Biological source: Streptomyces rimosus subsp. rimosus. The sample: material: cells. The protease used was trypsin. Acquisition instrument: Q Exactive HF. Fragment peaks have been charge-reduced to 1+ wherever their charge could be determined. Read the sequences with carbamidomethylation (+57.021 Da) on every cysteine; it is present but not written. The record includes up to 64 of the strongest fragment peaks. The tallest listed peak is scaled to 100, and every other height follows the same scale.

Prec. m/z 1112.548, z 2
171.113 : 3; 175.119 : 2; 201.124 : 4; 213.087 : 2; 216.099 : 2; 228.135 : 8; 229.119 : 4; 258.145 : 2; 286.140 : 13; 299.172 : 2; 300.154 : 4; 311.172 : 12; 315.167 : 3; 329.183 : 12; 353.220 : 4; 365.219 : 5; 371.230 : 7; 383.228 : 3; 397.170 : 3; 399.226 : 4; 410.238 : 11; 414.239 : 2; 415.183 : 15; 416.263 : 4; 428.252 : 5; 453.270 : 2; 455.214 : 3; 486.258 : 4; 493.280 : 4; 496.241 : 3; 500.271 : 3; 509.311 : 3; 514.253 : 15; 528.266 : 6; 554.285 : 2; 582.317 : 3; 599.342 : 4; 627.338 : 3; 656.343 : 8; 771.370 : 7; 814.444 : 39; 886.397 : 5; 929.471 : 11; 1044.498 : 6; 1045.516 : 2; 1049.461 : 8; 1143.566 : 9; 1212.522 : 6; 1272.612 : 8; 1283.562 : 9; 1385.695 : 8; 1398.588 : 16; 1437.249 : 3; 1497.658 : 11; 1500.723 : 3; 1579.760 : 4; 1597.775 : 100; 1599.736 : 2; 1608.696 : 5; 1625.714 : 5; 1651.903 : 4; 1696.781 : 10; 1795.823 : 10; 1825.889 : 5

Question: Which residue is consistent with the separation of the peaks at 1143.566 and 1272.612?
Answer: Gap 129.046: glutamate (E), residue mass 129.043.

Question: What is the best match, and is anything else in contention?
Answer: {"IDGIEVPDLEVDDPTAEAAVR": 0.99}

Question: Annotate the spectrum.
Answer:
mz,ion
171.11,GI internal
175.12,y1
201.12,a2
213.09,PD internal
229.12,b2
258.15,a3
286.14,b3
300.15,GIE internal
371.23,a4
399.23,b4
415.18,DGIE internal
416.26,y4
455.21,PDLE internal
500.27,a5
528.27,b5
554.29,PDLEV internal
599.34,a6
627.34,b6
814.44,y8
929.47,y9
1044.50,y10
1143.57,y11
1272.61,y12
1385.70,y13
1500.72,y14
1579.76,y15-H2O
1597.78,y15
1825.89,y17

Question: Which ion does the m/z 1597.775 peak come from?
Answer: m/z 1597.775 is assigned as y15, that is, the last 15 residues (PDLEVDDPTAEAAVR), charge 1+.